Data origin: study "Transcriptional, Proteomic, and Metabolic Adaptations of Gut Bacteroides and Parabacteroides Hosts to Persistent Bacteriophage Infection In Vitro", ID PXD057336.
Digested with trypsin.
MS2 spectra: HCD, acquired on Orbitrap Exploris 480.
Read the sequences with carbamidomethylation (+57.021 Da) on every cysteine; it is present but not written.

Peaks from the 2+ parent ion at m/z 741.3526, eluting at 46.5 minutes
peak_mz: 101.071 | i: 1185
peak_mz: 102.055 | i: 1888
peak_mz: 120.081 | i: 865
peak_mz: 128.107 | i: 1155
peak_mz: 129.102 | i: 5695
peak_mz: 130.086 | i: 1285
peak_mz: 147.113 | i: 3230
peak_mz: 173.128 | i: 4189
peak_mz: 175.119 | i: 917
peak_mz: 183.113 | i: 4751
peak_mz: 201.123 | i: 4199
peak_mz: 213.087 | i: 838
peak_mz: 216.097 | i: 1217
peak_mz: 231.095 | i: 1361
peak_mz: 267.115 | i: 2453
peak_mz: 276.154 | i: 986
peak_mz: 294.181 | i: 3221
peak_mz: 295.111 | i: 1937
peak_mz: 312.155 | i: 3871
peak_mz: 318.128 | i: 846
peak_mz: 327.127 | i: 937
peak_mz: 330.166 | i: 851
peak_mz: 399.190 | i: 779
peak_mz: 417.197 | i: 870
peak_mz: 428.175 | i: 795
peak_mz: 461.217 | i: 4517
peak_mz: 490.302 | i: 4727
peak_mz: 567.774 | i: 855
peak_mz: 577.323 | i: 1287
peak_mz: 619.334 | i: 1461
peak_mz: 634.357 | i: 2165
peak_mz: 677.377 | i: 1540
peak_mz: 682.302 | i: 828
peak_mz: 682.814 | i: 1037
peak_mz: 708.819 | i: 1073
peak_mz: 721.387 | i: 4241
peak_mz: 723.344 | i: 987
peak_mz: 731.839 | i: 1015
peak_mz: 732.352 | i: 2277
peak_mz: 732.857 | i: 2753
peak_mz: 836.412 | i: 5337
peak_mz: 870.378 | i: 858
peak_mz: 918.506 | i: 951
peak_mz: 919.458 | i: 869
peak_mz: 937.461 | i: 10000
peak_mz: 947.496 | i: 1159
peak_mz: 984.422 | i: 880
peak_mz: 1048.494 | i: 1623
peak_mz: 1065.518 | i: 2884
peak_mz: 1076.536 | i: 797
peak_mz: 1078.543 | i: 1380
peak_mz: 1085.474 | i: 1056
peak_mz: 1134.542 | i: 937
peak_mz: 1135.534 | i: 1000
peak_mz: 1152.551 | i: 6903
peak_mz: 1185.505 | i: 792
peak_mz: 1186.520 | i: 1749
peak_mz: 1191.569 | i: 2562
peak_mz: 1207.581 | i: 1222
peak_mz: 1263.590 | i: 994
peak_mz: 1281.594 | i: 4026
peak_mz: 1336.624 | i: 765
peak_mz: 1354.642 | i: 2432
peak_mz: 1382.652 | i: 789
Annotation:
* 147.113 = y1
* 294.181 = y2
* 490.302 = y4
* 634.357 = y6
* 721.387 = y7
* 836.412 = y8
* 937.461 = y9
* 1065.518 = y10
* 1152.551 = y11
* 1281.594 = y12
* 1382.652 = y13
* 201.123 = b2
* 330.166 = b3
* 417.197 = b4
* 129.102 = y1-H2O
* 130.086 = y1-NH3
* 919.458 = y9-H2O
* 1048.494 = y10-NH3
* 1134.542 = y11-H2O
* 1135.534 = y11-NH3
* 567.774 = y11-H2O²⁺
* 1263.590 = y12-H2O
* 682.814 = y13-H2O²⁺
* 183.113 = b2-H2O
* 312.155 = b3-H2O
* 399.190 = b4-H2O
* 173.128 = a2
* 732.352 = p-H2O²⁺
* 216.097 = internal-SQ
* 318.128 = internal-TES
* 101.071 = immonium Q
* 102.055 = immonium E
* 120.081 = immonium F
* 732.857 = p-H2O²⁺ iso1
Leading candidate: VTESQTDSGSPVFK [highly likely]
Error: -9.4 ppm
Bonds covered: 11 of 13
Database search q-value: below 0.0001
Measured neutral mass: 1480.691 Da
Likely interfering peptide: KYDESLQTIEEK (2+, m/z 741.87): y2 276.154, y8 947.496, b9 1078.543, y10 1191.569, b10 1207.581, b11 1336.624, y11 1354.642